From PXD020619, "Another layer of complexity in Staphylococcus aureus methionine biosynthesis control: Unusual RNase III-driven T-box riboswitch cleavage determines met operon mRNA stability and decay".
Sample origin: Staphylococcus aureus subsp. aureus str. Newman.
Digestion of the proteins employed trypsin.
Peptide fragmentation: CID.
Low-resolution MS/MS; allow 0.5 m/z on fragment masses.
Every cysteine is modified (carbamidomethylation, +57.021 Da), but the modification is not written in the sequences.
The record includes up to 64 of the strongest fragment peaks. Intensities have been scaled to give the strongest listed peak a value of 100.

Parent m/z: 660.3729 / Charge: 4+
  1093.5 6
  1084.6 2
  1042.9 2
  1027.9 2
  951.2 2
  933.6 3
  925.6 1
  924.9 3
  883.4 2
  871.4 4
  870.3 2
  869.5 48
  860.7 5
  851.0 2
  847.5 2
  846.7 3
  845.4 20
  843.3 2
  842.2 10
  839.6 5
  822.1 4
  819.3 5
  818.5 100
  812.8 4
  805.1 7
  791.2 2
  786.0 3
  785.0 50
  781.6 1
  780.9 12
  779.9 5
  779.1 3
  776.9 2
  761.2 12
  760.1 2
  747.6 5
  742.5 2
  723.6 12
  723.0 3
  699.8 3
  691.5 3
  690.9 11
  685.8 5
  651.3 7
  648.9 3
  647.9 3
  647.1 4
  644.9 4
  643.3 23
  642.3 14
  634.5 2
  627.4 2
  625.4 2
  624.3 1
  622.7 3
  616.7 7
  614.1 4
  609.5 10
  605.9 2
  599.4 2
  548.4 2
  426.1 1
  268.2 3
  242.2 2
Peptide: unidentified
Neutral mass: 2637.462 Da